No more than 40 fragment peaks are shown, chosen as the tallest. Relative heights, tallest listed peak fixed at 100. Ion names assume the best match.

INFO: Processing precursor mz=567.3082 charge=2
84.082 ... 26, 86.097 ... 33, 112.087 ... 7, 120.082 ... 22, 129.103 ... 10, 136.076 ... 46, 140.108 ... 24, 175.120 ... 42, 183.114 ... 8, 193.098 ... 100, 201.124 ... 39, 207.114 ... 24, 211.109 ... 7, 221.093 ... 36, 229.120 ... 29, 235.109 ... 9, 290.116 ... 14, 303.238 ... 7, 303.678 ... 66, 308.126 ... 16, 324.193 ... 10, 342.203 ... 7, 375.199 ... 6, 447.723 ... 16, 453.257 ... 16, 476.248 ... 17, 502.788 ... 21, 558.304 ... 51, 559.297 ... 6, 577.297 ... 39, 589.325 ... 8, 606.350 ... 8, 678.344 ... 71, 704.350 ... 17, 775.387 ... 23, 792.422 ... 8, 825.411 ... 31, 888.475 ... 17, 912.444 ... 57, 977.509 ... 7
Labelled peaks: 175.120 y1 +R, 606.350 y4 +FQR, 303.678 y4++, 792.422 y6 +AD, 453.257 y7++ +L, 502.788 y8++ +V, 229.120 b2 +EV, 342.203 b3 +L, 589.325 y4-NH3, 704.350 y5-NH3, 775.387 y6-NH3, 888.475 y7-NH3, 211.109 b2-H2O, 324.193 b3-H2O, 201.124 a2, 558.304 precursor-H2O++, 86.097 immonium L/I, 112.087 immonium R-NH3, 120.082 immonium F
Sequences that fit:
1) EVLADFQRR - 99%
Mods: none
Elemental formula: C49H80N16O15
Theoretical neutral mass: 1132.5989 Da
Precursor error: +2.6 ppm
Explained intensity: 43%
Cleavages seen: 5 of 8
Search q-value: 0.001
Order not fixed by the main ion series: A4-D5, F6-R8
Probable second peptide in the scan: GYSFTTTAER, 2+, precursor 566.77. Ions: 221.093 b2, 308.126 b3, 375.199 y3, 476.248 y4, 577.297 y5, 678.344 y6, 825.411 y7, 912.444 y8

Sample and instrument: Species: Homo sapiens. Recorded for this sample: strain: U2OS; material: cells (histone gel bands from total extract). Enzyme used for proteolysis: trypsin. For these measurements the instrument was Q Exactive HF and fragmentation was done by HCD.